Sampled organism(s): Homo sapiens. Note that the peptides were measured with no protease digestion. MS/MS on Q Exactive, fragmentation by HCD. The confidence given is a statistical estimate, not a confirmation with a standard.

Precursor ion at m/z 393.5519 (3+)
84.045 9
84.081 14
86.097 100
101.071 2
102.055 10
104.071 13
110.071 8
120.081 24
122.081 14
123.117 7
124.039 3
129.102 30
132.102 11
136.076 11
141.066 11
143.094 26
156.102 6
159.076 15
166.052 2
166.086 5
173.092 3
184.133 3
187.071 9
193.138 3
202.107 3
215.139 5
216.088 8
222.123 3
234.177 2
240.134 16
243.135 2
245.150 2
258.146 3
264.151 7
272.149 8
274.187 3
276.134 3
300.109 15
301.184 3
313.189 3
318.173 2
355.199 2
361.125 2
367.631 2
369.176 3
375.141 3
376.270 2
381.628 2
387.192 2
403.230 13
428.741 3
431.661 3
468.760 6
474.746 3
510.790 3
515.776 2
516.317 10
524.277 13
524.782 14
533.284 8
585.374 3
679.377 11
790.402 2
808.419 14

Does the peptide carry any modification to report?
No, none to report.

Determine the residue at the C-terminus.
Valine, symbol V.

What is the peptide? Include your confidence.
IEKEYLERV - 0.99

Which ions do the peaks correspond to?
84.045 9 immonium E-H2O
84.081 14 immonium K-NH3
86.097 100 immonium L/I
101.071 2 unknown
102.055 10 immonium E
104.071 13 unknown
110.071 8 unknown
120.081 24 unknown
122.081 14 unknown
123.117 7 unknown
124.039 3 unknown
129.102 30 unknown
132.102 11 unknown
136.076 11 immonium Y
141.066 11 unknown
143.094 26 unknown
156.102 6 unknown
159.076 15 unknown
166.052 2 unknown
166.086 5 unknown
173.092 3 unknown
184.133 3 unknown
187.071 9 unknown
193.138 3 unknown
202.107 3 unknown
215.139 5 a2
216.088 8 unknown
222.123 3 unknown
234.177 2 unknown
240.134 16 unknown
243.135 2 b2
245.150 2 unknown
258.146 3 unknown
264.151 7 unknown
272.149 8 unknown
274.187 3 y2
276.134 3 unknown
300.109 15 unknown
301.184 3 unknown
313.189 3 unknown
318.173 2 unknown
355.199 2 unknown
361.125 2 unknown
367.631 2 unknown
369.176 3 unknown
375.141 3 unknown
376.270 2 unknown
381.628 2 unknown
387.192 2 unknown
403.230 13 y3
428.741 3 unknown
431.661 3 unknown
468.760 6 y7²⁺
474.746 3 unknown
510.790 3 unknown
515.776 2 unknown
516.317 10 y4
524.277 13 y8-H2O²⁺
524.782 14 y8-H2O²⁺ iso1
533.284 8 y8²⁺
585.374 3 unknown
679.377 11 y5
790.402 2 y6-H2O
808.419 14 y6

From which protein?
Cullin-1 (CUL1, Q13616), residues 757 to 765.

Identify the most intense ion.
At m/z 86.097: immonium L/I, corresponding to the immonium ion of leucine or isoleucine.